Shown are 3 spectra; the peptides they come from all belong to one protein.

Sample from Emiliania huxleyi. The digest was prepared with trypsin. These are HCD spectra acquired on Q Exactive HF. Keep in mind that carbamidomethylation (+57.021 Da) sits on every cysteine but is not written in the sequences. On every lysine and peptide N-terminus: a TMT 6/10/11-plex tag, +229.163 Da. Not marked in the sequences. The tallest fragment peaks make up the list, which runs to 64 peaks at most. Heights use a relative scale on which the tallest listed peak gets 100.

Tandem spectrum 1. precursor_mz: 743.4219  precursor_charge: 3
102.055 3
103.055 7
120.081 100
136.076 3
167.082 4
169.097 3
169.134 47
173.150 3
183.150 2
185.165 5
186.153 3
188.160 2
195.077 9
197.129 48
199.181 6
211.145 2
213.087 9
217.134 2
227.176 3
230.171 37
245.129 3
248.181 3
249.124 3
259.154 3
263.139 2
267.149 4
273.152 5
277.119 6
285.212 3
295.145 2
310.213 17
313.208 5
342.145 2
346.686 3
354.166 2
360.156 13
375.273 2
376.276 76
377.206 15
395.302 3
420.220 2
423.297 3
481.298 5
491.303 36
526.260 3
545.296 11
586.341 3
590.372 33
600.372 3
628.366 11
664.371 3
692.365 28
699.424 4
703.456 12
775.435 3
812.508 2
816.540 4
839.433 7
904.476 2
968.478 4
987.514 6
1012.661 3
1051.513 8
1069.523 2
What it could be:
#1 M[Oxidation]PAFFETFPVILVDK [almost certain, 99%]
Assigned peaks: 376.276 (y1+); 491.303 (y2+); 590.372 (y3+); 703.456 (y4+); 816.540 (y5+); 1012.661 (y7+); 377.206 (b1+); 545.296 (b3+); 692.365 (b4+); 839.433 (b5+); 968.478 (b6+); 1069.523 (b7+); 481.298 (b3-CH4SO+); 628.366 (b4-CH4SO+); 775.435 (b5-CH4SO+); 904.476 (b6-CH4SO+); 1051.513 (b7-H2O+); 664.371 (a4+); 169.097 (internal PA); 169.134 (internal PV-CO); 197.129 (internal PV); 199.181 (internal IL-CO); 217.134 (internal FP-CO); 227.176 (internal IL); 245.129 (internal FP); 249.124 (internal TF); 267.149 (internal FF-CO); 277.119 (internal FE); 295.145 (internal FF); 310.213 (internal PVI); 423.297 (internal PVIL); 102.055 (Imm-E); 120.081 (Imm-F); 230.171 (intact tag)

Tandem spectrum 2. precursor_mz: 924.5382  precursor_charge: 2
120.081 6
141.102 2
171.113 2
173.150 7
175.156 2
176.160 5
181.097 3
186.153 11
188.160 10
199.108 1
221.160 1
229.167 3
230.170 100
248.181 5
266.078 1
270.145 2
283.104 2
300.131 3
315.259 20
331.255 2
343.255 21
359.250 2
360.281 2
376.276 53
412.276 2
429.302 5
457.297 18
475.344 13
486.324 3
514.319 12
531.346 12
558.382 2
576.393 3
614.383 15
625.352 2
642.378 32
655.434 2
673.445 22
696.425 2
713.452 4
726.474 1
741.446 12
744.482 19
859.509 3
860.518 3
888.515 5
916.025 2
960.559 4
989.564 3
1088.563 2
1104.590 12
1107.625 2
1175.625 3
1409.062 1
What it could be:
#1 LNGQVFTDAPTVK [almost certain, 99%]
Assigned peaks: 376.276 (y1+); 475.344 (y2+); 576.393 (y3+); 673.445 (y4+); 744.482 (y5+); 859.509 (y6+); 960.559 (y7+); 1107.625 (y8+); 343.255 (b1+); 457.297 (b2+); 514.319 (b3+); 642.378 (b4+); 741.446 (b5+); 888.515 (b6+); 989.564 (b7+); 1104.590 (b8+); 1175.625 (b9+); 359.250 (y1-NH3+); 558.382 (y3-H2O+); 655.434 (y4-H2O+); 726.474 (y5-H2O+); 625.352 (b4-NH3+); 315.259 (a1+); 429.302 (a2+); 486.324 (a3+); 614.383 (a4+); 713.452 (a5+); 860.518 (a6+); 916.025 (precursor-NH3++); 171.113 (internal PT-CO); 181.097 (internal PT-H2O); 199.108 (internal PT); 270.145 (internal APT); 300.131 (internal NGQ); 120.081 (Imm-F); 230.170 (intact tag)

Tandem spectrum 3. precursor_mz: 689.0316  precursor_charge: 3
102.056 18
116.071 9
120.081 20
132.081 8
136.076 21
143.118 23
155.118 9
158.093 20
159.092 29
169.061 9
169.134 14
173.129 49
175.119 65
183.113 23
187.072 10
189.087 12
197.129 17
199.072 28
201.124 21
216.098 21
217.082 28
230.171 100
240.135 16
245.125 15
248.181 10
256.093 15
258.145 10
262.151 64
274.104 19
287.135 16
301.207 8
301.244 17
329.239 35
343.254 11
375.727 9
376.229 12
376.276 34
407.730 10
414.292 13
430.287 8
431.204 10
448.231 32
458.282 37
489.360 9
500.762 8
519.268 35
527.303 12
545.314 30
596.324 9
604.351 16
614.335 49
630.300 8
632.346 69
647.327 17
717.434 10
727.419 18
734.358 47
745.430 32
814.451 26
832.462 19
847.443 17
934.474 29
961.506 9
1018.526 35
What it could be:
#1 VESSLSEGLSLSQAWSR [almost certain, 99%]
Assigned peaks: 175.119 (y1+); 262.151 (y2+); 448.231 (y3+); 519.268 (y4+); 647.327 (y5+); 734.358 (y6+); 847.443 (y7+); 934.474 (y8+); 329.239 (b1+); 458.282 (b2+); 545.314 (b3+); 632.346 (b4+); 745.430 (b5+); 832.462 (b6+); 961.506 (b7+); 1018.526 (b8+); 158.093 (y1-NH3+); 245.125 (y2-NH3+); 431.204 (y3-NH3+); 630.300 (y5-NH3+); 527.303 (b3-H2O+); 614.335 (b4-H2O+); 727.419 (b5-H2O+); 814.451 (b6-H2O+); 301.244 (a1+); 430.287 (a2+); 604.351 (a4+); 717.434 (a5+); 169.061 (internal EG-H2O); 173.129 (internal SL-CO); 183.113 (internal SL-H2O); 187.072 (internal EG); 189.087 (internal ES-CO); 199.072 (internal ES-H2O); 201.124 (internal SL); 216.098 (internal SQ); 217.082 (internal ES); 240.135 (internal GLS-H2O); 256.093 (internal SEG-H2O); 258.145 (internal GLS); 274.104 (internal SEG); 287.135 (internal SQA); 102.056 (Imm-E); 159.092 (Imm-W); 230.171 (intact tag)

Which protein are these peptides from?
Photosystem II CP47 reaction center protein (psbB, Q4G3C5).

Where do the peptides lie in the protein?
VESSLSEGLSLSQAWSR (288-304), MPAFFETFPVILVDK (359-373), LNGQVFTDAPTVK (406-418).

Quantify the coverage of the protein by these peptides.
45/509 residues (9%).